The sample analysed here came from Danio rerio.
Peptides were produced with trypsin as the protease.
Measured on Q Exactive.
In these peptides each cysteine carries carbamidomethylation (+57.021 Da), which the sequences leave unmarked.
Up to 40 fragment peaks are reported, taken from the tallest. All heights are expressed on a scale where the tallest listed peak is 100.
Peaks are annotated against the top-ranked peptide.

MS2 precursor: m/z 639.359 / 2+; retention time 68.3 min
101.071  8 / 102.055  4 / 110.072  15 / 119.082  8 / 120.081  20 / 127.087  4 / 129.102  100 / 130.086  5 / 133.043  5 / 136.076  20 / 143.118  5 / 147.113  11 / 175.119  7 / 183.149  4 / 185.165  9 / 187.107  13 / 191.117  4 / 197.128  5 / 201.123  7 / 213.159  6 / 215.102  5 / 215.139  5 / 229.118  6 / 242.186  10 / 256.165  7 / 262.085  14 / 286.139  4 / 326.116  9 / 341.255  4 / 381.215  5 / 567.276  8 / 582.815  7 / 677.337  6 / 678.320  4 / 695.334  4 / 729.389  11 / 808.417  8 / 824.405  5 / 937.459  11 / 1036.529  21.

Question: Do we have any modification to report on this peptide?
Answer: None.

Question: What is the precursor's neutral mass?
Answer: By the relation M = (m/z − 1.00728) × 2, M is 1276.703 Da.

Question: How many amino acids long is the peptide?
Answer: 11 amino acid residues.

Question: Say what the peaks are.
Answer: 101.071 is immonium Q, 102.055 is immonium E, 120.081 is immonium F, 129.102 is y1-H2O, 130.086 is y1-NH3, 147.113 is y1, 242.186 is b2, 341.255 is b3, 381.215 is y3, 567.276 is y5, 582.815 is y10^2+, 695.334 is y6, 808.417 is y7, 937.459 is y8, 1036.529 is y9

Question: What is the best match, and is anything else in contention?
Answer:
  IKVELQGESFK, near certain, 99%

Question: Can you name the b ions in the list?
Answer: b2 and b3.

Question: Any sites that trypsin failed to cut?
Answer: Count: 1. Location: after K2.

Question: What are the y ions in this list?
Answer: y1, y3, y5, y6, y7, y8, y9 and y10.